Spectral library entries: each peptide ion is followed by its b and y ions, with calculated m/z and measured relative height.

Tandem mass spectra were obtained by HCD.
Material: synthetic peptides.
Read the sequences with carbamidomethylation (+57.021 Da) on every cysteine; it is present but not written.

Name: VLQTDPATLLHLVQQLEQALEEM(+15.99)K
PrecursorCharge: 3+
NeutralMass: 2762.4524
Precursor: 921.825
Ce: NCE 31
m_z: [147.113, 213.160, 294.148, 341.218, 423.191, 442.266, 552.233, 557.293, 595.332, 665.317, 736.355, 829.467, 856.438, 864.413, 912.980, 939.515, 969.522, 993.456, 1020.046, 1055.564, 1104.091, 1106.540, 1161.604, 1189.658, 1212.128, 1234.598, 1235.663, 1276.157, 1302.742, 1362.657, 1461.725, 1574.809, 1657.927, 1711.868, 1824.952]
int: [21, 100, 54, 65, 30, 11, 45, 22, 5, 39, 32, 7, 20, 25, 7, 4, 4, 37, 10, 6, 89, 26, 18, 12, 33, 14, 27, 5, 9, 27, 22, 23, 6, 17, 5]
ion: ["y1", "b2", "y2", "b3", "y3", "b4", "y4", "b5", "b11(2+)", "y5", "y6", "b15(2+)", "y14(2+)", "y7", "y15(2+)", "b9", "y16(2+)", "y8", "y17(2+)", "y18(2+)", "y19(2+)", "y9", "y20(2+)", "b11", "y21(2+)", "y10", "b22(2+)", "y22(2+)", "b12", "y11", "y12", "y13", "b15", "y14", "y15"]

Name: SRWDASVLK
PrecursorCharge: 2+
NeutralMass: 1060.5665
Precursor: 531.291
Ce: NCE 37
m_z: [147.113, 244.140, 260.197, 308.646, 352.162, 359.265, 430.220, 446.297, 517.334, 545.247, 616.284, 632.361, 703.316, 802.384, 818.441, 915.468]
int: [70, 7, 38, 2, 3, 3, 1, 2, 5, 38, 19, 2, 100, 99, 3, 24]
ion: ["y1", "b2", "y2", "b5(2+)", "b6(2+)", "y3", "b3", "y4", "y5", "b4", "b5", "y6", "b6", "b7", "y7", "b8"]

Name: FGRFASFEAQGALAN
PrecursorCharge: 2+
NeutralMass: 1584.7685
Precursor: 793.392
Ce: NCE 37
m_z: [133.061, 204.098, 317.182, 361.198, 471.727, 507.246, 508.267, 571.275, 579.304, 599.786, 666.336, 813.404, 942.447, 1013.484, 1141.542, 1198.564, 1269.601]
int: [63, 39, 11, 18, 20, 24, 9, 13, 25, 73, 19, 40, 100, 67, 24, 27, 55]
ion: ["y1", "y2", "y3", "b3", "b8(2+)", "b9(2+)", "b4", "b10(2+)", "b5", "b11(2+)", "b6", "b7", "b8", "b9", "b10", "b11", "b12"]

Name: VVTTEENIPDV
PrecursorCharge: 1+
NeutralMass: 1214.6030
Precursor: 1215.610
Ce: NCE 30
m_z: [199.144, 300.192, 330.166, 443.250, 530.282, 659.325, 773.368, 886.452]
int: [17, 15, 73, 9, 24, 38, 98, 100]
ion: ["b2", "b3", "y3", "y4", "b5", "b6", "b7", "b8"]

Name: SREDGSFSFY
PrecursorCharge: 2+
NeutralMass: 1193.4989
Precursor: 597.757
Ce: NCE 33
m_z: [182.081, 244.140, 329.150, 373.183, 433.686, 488.210, 507.220, 545.231, 632.263, 779.332, 866.364, 1013.432]
int: [100, 3, 53, 2, 8, 24, 1, 8, 31, 43, 96, 39]
ion: ["y1", "b2", "y2", "b3", "b8(2+)", "b4", "b9(2+)", "b5", "b6", "b7", "b8", "b9"]

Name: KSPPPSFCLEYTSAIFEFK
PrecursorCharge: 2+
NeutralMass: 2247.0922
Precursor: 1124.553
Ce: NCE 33
m_z: [147.113, 216.134, 294.181, 313.187, 423.224, 570.292, 683.376, 754.413, 783.369, 841.445, 919.937, 942.493, 968.464, 1016.990, 1060.506, 1105.556, 1234.599, 1347.683, 1838.867]
int: [7, 1, 24, 2, 6, 18, 5, 2, 4, 6, 8, 4, 62, 100, 6, 6, 5, 2, 5]
ion: ["y1", "b2", "y2", "b3", "y3", "y4", "y5", "y6", "b14(2+)", "y7", "y15(2+)", "y8", "y16(2+)", "y17(2+)", "y18(2+)", "y9", "y10", "y11", "y15"]

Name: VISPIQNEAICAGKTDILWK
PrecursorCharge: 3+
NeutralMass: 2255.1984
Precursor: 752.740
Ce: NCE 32
m_z: [147.113, 213.160, 300.192, 333.192, 397.245, 446.276, 480.779, 516.298, 559.360, 596.313, 674.387, 688.374, 752.430, 752.895, 775.435, 809.917, 873.946, 903.530, 930.488, 960.551, 979.014, 1022.530, 1031.588, 1191.619, 1304.703, 1375.740, 1504.783, 1618.826]
int: [31, 100, 32, 61, 2, 22, 3, 3, 25, 14, 10, 11, 29, 63, 17, 28, 61, 7, 21, 31, 48, 69, 21, 40, 17, 15, 3, 3]
ion: ["y1", "b2", "b3", "y2", "b4", "y3", "y8(2+)", "y9(2+)", "y4", "y10(2+)", "y5", "y12(2+)", "b7", "y13(2+)", "y6", "y14(2+)", "y15(2+)", "y7", "y16(2+)", "y8", "y17(2+)", "y18(2+)", "y9", "y10", "y11", "y12", "y13", "y14"]

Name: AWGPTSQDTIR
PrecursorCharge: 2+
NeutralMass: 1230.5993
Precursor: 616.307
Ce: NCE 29
m_z: [175.119, 258.124, 288.203, 315.145, 389.251, 459.238, 487.749, 504.278, 580.788, 632.336, 719.368, 820.416, 917.469, 974.490]
int: [5, 26, 2, 5, 6, 33, 25, 8, 5, 10, 22, 16, 25, 100]
ion: ["y1", "b2", "y2", "b3", "y3", "y8(2+)", "y9(2+)", "y4", "y10(2+)", "y5", "y6", "y7", "y8", "y9"]

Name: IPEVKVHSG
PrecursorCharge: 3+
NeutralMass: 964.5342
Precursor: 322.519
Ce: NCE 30
m_z: [163.071, 211.144, 300.130, 313.685, 340.187, 378.206, 399.199, 426.732, 527.294, 626.362, 755.405]
int: [33, 4, 100, 7, 2, 3, 29, 63, 32, 55, 37]
ion: ["y2", "b2", "y3", "y6(2+)", "b3", "y7(2+)", "y4", "y8(2+)", "y5", "y6", "y7"]

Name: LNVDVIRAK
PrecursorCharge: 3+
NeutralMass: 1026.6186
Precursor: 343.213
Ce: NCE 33
m_z: [147.113, 218.150, 228.134, 244.171, 293.705, 351.219, 374.251, 400.753, 405.745, 487.335, 586.404, 701.430, 800.499, 810.483]
int: [16, 6, 8, 2, 9, 6, 17, 2, 4, 48, 59, 100, 5, 16]
ion: ["y1", "y2", "b2", "y4(2+)", "y5(2+)", "y6(2+)", "y3", "y7(2+)", "b7(2+)", "y4", "y5", "y6", "y7", "b7"]

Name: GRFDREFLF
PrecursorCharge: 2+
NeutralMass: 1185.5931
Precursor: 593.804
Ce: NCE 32
m_z: [166.086, 214.130, 279.170, 316.667, 381.188, 454.722, 476.225, 511.264, 565.293, 632.326, 711.382, 826.409, 908.437, 973.478]
int: [96, 28, 47, 36, 55, 75, 85, 100, 15, 6, 87, 23, 6, 74]
ion: ["y1", "b2", "y2", "b5(2+)", "b6(2+)", "b7(2+)", "b4", "b8(2+)", "y8(2+)", "b5", "y5", "y6", "b7", "y7"]

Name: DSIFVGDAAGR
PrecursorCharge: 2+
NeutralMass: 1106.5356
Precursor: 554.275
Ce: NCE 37
m_z: [175.119, 203.066, 232.140, 303.178, 316.150, 374.215, 463.219, 489.242, 546.263, 645.331, 792.400, 905.484]
int: [13, 14, 4, 5, 23, 66, 5, 9, 100, 75, 89, 5]
ion: ["y1", "b2", "y2", "y3", "b3", "y4", "b4", "y5", "y6", "y7", "y8", "y9"]